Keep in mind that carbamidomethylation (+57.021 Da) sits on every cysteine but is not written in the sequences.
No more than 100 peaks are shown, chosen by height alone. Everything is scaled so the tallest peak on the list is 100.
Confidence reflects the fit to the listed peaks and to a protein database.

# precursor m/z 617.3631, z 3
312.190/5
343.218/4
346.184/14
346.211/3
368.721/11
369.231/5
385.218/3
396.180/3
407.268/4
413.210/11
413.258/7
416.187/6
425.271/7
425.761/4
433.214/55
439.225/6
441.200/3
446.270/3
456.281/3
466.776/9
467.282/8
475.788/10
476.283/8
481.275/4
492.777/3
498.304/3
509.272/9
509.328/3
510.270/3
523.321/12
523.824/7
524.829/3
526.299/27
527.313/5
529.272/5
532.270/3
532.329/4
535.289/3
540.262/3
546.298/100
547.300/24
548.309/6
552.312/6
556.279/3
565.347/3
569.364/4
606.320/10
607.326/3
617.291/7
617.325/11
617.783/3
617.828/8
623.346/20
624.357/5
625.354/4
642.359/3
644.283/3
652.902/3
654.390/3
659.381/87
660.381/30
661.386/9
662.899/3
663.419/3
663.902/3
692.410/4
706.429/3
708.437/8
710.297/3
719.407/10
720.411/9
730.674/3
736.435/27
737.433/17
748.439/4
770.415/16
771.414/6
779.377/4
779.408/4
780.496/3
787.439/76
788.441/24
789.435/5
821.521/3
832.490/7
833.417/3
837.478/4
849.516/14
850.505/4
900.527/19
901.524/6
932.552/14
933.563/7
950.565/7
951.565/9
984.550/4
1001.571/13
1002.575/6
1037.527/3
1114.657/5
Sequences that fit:
- IAINNPLITLQLLSGNR (99%)
Mods: none
Chemical formula: C82H144N24O24
Monoisotopic mass: 1849.0785 Da
Share of listed intensity explained: 74%
Bonds covered: 10 of 16
Protein: Gliding motility-associated C-terminal domain-containing protein (SAMN02927916_2528, A0ABY0LRL8)
Protein positions: 549-565
Precursor neutral mass: 1849.067 Da
Residues the ladder does not order: I1-N5, G15-R17
Assignments: y3 at 346.18; y7-H2O++ at 385.22; int AINN at 413.21; y4-NH3 at 416.19; int PLIT at 425.27; y4 at 433.21; int ITLQ at 456.28; y9-NH3++ at 492.78; a5 at 498.30; b5-NH3 at 509.27; b5 at 526.30; y5-NH3 at 529.27; y5 at 546.30; y5 iso1 at 547.30; y5 iso2 at 548.31; b6-NH3 at 606.32; b6-NH3 iso1 at 607.33; b6 at 623.35; y6-NH3 at 642.36; y12-NH3++ at 654.39; y6 at 659.38; y6 iso1 at 660.38; y6 iso2 at 661.39; y12++ at 662.90; a7 at 708.44; b7-NH3 at 719.41; b7-NH3 iso1 at 720.41; b7 at 736.44; b7 iso1 at 737.43; y7-NH3 at 770.42; y7-NH3 iso1 at 771.41; y7 at 787.44; y7 iso1 at 788.44; a8 at 821.52; b8-NH3 at 832.49; b8 at 849.52; y8 at 900.53; y8 iso1 at 901.52; b9-H2O at 932.55; b9-H2O iso1 at 933.56; b9 at 950.57; y9-NH3 at 984.55; y9 at 1001.57; y9 iso1 at 1002.58; y10 at 1114.66

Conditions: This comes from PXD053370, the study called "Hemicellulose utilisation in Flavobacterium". The biological source of the sample is Flavobacterium sp. F52. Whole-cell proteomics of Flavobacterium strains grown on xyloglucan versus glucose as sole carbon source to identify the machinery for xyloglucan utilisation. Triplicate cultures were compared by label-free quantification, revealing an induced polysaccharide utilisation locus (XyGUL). Sample conditions: strain: DSM2064 (UW101); material: whole cells; medium: minimal A medium with xyloglucan. The proteins had been digested by trypsin. Mass spectrometer used: Orbitrap Fusion.